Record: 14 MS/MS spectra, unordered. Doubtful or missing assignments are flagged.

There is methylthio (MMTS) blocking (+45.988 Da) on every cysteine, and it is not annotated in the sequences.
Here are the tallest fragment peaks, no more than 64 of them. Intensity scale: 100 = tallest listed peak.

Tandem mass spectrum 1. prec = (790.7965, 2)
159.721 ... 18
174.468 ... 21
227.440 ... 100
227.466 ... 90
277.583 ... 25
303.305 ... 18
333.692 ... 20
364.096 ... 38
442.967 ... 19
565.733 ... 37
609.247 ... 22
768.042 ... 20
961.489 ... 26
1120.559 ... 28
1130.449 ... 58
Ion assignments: y10 = 1130.45, y10^2 = 565.73, y11^2 +S = 609.25, b3 +DCV = 364.10
Putative IDs:
- DCVSPSEYTAACSR 60%
Neutral mass: 1579.578 Da

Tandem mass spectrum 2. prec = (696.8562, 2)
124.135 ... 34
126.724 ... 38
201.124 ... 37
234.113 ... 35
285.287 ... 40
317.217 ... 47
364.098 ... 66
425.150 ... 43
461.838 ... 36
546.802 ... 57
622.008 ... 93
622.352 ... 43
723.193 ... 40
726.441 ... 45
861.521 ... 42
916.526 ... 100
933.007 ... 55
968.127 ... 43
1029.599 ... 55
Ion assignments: y3 +AVK = 317.22, y9 = 916.53, y10 +I = 1029.60, y12^2 +DV = 622.35, b3 +CDV = 364.10
Putative IDs:
- CDVIAQGIVMAVK 90%
Matched intensity: 33%
Protein: Succinate--CoA ligase [ADP-forming] subunit beta, mitochondrial (SUCLA2, Q9P2R7)
Position in protein: 384-396
Taxon: Homo sapiens
Neutral mass: 1391.698 Da

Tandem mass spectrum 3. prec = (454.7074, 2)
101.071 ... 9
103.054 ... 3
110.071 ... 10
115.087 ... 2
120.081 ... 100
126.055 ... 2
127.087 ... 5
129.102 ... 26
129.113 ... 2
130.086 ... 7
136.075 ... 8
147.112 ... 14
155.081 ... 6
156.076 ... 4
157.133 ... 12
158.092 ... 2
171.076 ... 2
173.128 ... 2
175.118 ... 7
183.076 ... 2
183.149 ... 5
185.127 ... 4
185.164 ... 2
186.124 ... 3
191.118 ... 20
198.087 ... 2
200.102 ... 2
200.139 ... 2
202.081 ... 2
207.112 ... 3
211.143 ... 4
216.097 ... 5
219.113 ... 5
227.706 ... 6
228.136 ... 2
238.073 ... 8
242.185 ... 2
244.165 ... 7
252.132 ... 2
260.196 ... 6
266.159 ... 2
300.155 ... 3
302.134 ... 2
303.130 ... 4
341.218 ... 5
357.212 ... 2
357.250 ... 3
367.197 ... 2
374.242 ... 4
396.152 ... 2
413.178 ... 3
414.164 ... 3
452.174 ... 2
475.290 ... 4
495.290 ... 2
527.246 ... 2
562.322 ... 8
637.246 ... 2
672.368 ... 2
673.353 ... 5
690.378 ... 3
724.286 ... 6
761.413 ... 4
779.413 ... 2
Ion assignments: y1 +R = 175.12, y4 +AGC = 452.17, y6 +GQ = 637.25, y7 +S = 724.29, b2 +AL = 185.13, y1-NH3 = 158.09, a2 = 157.13, a3 = 244.17, imm Q = 101.07, imm R = 129.11
Putative IDs:
- ALSGQAGCR 90%
Matched intensity: 13%
Protein: Leucine-rich repeat-containing protein 41 (LRRC41, Q15345)
Position in protein: 513-521
Taxon: Homo sapiens
Neutral mass: 907.400 Da

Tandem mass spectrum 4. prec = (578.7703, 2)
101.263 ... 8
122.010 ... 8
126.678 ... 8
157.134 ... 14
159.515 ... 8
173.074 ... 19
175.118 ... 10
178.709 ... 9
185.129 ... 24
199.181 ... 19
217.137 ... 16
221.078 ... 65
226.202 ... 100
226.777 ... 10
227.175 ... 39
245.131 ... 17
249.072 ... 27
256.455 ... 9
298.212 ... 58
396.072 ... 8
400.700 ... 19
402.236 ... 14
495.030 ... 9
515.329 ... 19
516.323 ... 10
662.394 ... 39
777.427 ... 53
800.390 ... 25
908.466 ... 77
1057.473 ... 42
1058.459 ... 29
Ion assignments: y1 +R = 175.12, y4 +NII = 515.33, y5 +F = 662.39, y6 +D = 777.43, y7 +M = 908.47, y8 +C = 1057.47, b2 +VC = 249.07, a2 = 221.08, internal-II-CO = 199.18, internal-II = 227.18, internal-CMD = 396.07
Putative IDs:
- VCMDFNIIR 99%
Matched intensity: 49%
Protein: Isoleucine--tRNA ligase, cytoplasmic (IARS1, P41252)
Position in protein: 335-343
Taxon: Homo sapiens
Neutral mass: 1155.526 Da

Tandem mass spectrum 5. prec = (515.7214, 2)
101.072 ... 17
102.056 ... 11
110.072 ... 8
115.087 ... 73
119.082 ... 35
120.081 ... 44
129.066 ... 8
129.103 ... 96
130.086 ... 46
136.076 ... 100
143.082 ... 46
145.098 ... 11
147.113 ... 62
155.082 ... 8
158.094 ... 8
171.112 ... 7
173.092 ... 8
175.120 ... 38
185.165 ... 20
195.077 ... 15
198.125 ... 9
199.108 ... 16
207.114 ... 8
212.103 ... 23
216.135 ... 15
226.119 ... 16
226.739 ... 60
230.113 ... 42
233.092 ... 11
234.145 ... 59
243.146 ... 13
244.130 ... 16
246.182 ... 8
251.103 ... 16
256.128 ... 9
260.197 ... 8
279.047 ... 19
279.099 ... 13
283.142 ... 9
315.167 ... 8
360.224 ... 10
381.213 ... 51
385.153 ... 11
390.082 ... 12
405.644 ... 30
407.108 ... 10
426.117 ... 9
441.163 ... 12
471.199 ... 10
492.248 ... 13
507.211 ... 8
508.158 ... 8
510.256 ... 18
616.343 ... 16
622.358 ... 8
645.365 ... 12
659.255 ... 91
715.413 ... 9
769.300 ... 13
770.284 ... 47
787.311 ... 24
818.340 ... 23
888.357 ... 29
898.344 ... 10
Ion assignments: y1 +K = 147.11, y2 +S = 234.15, y3 +F = 381.21, y4 +E = 510.26, y5 +C = 659.26, y6 +Q = 787.31, y7 +T = 888.36, b2 +AA = 143.08, b3 +T = 244.13, y1-H2O = 129.10, y1-NH3 = 130.09, y4-H2O = 492.25, y6-H2O = 769.30, y6-NH3 = 770.28, y6-H2O^2 = 385.15, y8-H2O^2 = 471.20, b3-H2O = 226.12, a2 = 115.09, a3 = 216.14, precursor-NH3^2 = 507.21, internal-AT-CO = 145.10, internal-AT-H2O = 155.08, internal-AT = 173.09, internal-TQ-H2O = 212.10, internal-TQ = 230.11, internal-CE = 279.05, internal-QCE = 407.11, internal-CEF = 426.12, imm Q = 101.07, imm E = 102.06, imm F = 120.08
Putative IDs:
- AATQCEFSK 99%
Matched intensity: 62%
Protein: DCN1-like protein 1 (DCUN1D1, Q96GG9)
Position in protein: 111-119
Taxon: Homo sapiens
Neutral mass: 1029.428 Da

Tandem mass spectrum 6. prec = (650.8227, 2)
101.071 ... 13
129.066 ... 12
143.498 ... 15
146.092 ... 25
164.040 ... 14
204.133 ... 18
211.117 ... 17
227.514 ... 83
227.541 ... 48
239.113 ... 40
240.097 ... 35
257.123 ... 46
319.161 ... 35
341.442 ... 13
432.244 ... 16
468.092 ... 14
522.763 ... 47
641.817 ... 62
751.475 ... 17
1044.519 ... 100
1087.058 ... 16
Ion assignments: y8 = 1044.52, y8^2 = 522.76, b2 +QQ = 257.12, b2-H2O = 239.11, b2-NH3 = 240.10, a1 = 101.07, precursor-H2O^2 = 641.82
Putative IDs:
- QQDFHEVNKR 60%
Neutral mass: 1299.631 Da

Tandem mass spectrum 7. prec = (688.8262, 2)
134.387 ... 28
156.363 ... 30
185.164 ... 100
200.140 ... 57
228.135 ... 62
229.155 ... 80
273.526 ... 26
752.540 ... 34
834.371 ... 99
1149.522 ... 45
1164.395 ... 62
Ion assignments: y6 = 834.37, y9 +SEV = 1149.52, b2 +NL = 228.14, a2 = 200.14
Putative IDs:
- NLSEVPQCVWR 60%
Neutral mass: 1375.638 Da

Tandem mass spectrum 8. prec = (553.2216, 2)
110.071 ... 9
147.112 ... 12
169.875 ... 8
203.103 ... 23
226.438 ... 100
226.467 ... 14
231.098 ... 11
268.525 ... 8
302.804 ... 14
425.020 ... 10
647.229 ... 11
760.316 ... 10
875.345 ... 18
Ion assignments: y1 +K = 147.11, y5 = 647.23, y6 +L = 760.32, y7 +D = 875.35, b2 +TE = 231.10, a2 = 203.10
Putative IDs:
- TEDLGCMYK 99%
Matched intensity: 34%
Protein: Cullin-3 (CUL3, Q13618)
Position in protein: 293-301
Taxon: Homo sapiens
Neutral mass: 1104.429 Da

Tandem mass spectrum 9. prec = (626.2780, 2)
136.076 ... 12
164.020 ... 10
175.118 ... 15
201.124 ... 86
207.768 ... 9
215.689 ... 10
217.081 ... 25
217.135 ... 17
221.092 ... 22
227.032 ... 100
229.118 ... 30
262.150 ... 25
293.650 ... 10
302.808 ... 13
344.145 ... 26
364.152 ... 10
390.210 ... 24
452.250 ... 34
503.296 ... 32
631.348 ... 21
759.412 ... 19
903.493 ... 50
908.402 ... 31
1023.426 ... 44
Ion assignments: y1 +R = 175.12, y2 +S = 262.15, y3 +Q = 390.21, y4 +L = 503.30, y5 +Q = 631.35, y6 +Q = 759.41, y7 +C = 908.40, y8 +D = 1023.43, b2 +DL = 229.12, b3 +D = 344.15, a2 = 201.12
Putative IDs:
- DLDCQQLQSR 99%
Matched intensity: 52%
Protein: Early endosome antigen 1 (EEA1, Q15075)
Position in protein: 343-352
Taxon: Homo sapiens
Neutral mass: 1250.541 Da

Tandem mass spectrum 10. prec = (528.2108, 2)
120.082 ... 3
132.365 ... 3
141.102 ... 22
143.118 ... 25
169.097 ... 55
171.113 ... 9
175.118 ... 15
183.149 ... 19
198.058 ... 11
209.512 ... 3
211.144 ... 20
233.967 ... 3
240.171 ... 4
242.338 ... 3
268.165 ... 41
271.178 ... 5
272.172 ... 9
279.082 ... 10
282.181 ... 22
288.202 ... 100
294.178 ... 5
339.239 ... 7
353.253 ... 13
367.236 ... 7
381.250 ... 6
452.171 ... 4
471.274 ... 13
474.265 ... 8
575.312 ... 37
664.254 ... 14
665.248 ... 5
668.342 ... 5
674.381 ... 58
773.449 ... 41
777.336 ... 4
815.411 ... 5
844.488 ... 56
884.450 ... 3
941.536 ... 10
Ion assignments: y1 +R = 175.12, y3 +CQ = 452.17, y5 +PD = 664.25, y6 +I = 777.34, b2 +M(ox)M = 279.08
Putative IDs:
- M(ox)MIPDCQR 70%
- MM(ox)IPDCQR 20%
Protein: Tubulin-specific chaperone A (TBCA, O75347)
Position in protein: 62-69
Taxon: Homo sapiens
Neutral mass: 1054.407 Da

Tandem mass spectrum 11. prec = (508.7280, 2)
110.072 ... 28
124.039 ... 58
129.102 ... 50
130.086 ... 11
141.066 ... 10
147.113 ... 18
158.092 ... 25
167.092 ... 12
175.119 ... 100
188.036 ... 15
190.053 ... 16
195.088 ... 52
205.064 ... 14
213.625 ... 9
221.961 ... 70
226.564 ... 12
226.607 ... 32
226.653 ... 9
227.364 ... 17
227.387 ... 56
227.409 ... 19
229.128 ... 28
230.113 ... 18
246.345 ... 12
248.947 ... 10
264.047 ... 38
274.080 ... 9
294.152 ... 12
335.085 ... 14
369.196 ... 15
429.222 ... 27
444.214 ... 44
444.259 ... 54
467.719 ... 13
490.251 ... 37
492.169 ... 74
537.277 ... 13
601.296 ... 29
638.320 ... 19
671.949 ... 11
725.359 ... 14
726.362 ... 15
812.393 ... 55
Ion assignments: y1 +R = 175.12, y4 +FSQ = 537.28, y5 +T = 638.32, y6 +S = 725.36, y7 +S = 812.39, b2 +GM(ox) = 205.06, y1-NH3 = 158.09, b2-CH4SO = 141.07
Putative IDs:
- GM(ox)SSTFSQR 99%
Matched intensity: 21%
Protein: U5 small nuclear ribonucleoprotein TSSC4 (TSSC4, Q9Y5U2)
Position in protein: 84-92
Taxon: Homo sapiens
Neutral mass: 1015.441 Da

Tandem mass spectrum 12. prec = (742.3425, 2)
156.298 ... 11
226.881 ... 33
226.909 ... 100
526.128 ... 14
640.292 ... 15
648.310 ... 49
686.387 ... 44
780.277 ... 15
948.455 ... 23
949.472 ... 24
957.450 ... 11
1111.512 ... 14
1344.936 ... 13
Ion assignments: y6 = 686.39, y8 +CL = 948.46, y9 +Y = 1111.51, y11^2 +PS = 648.31, b7-H2O = 780.28
Putative IDs:
- MGPSYCLPPTFPK 90%
Matched intensity: 39%
Protein: Phosphoribosylformylglycinamidine synthase (PFAS, O15067)
Position in protein: 1039-1051
Taxon: Homo sapiens
Neutral mass: 1482.670 Da

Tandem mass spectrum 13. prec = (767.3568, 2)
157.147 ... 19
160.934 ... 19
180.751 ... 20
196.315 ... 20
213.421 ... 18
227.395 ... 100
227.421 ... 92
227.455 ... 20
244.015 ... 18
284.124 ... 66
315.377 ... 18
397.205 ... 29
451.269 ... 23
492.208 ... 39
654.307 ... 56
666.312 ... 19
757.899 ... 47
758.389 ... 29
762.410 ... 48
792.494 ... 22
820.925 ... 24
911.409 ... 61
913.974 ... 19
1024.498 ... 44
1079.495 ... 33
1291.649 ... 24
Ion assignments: y3 +LYR = 451.27, y6 +PDV = 762.41, y7 +C = 911.41, y8 +L = 1024.50, y11^2 +PGE = 654.31, b5-H2O = 492.21, internal-PGE = 284.12, internal-PGEL = 397.21
Putative IDs:
- EPPGELCPDVLYR 90%
Matched intensity: 39%
Protein: Protein misato homolog 1 (MSTO1, Q9BUK6)
Position in protein: 40-52
Taxon: Homo sapiens
Neutral mass: 1532.699 Da

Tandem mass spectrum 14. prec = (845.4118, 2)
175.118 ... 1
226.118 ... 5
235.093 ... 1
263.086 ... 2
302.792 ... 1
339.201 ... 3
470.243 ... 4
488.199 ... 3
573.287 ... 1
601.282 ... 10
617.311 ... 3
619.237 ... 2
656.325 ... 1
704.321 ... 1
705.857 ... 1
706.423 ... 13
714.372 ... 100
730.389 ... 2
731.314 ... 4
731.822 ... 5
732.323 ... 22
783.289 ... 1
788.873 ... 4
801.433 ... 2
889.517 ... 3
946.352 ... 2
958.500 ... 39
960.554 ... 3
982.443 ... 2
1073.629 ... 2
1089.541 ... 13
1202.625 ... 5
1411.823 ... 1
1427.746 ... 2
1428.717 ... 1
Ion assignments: y1 +R = 175.12, y8 = 958.50, y9 +M = 1089.54, y10 +L = 1202.63, y12 +PQ = 1427.75, y12^2 = 714.37, y13^2 +C = 788.87, b2 +LC = 263.09, b4 +PQ = 488.20, b5 +L = 601.28, b6 +M = 732.32, y12-NH3^2 = 705.86, a2 = 235.09, a5 = 573.29, internal-PQ = 226.12, internal-PQL = 339.20, internal-PQLM = 470.24
Putative IDs:
- LCPQLMPMLEEALR 90%
Matched intensity: 82%
Protein: Importin-4 (IPO4, Q8TEX9)
Position in protein: 349-362
Taxon: Homo sapiens
Neutral mass: 1688.809 Da

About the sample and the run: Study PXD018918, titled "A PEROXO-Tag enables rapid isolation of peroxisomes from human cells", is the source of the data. The sample derives from Homo sapiens. The study introduces a peroxisome-targeted 3XHA epitope tag (PEROXO-Tag) and an anti-HA immunoprecipitation workflow for rapid isolation of peroxisomes from HEK293T cells, characterised by proteomics. Experimental condition: strain: HEK293T; material: whole-cell lysate; extract: none (whole-cell digest); pool: Control-PEROXO and HA-PEROXO cells combined, high pH fractionated. Enzyme: trypsin. Tandem mass spectra were obtained on Q Exactive HF-X.